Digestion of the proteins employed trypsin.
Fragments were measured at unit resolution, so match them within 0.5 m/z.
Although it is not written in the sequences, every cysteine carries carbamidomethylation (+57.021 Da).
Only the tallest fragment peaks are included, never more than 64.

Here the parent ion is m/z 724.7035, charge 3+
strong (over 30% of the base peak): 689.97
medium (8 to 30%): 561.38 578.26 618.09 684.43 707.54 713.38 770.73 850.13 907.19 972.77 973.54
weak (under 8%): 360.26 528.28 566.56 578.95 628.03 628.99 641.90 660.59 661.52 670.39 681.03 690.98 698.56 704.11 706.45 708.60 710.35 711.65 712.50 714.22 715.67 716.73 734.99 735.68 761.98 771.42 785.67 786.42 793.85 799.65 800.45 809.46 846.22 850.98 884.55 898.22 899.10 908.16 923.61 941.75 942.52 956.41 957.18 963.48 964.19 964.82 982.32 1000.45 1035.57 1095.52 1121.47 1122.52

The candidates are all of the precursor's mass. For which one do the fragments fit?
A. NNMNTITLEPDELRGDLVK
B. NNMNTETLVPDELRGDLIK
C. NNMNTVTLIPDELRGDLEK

The answer is NNMNTETLVPDELRGDLIK, option B.

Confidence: 99%
Peak assignments: 907.19 -> y16++, 972.77 -> y17++, 850.13 -> y15++, 578.26 -> y10++, 684.43 -> y12++ or y6-NH3+, 561.38 -> y15-H2O+++ or y15-NH3+++, 799.65 -> y14++, 957.18 -> b17++, 528.28 -> y5-NH3+, 734.99 -> y13++, 628.03 -> y11++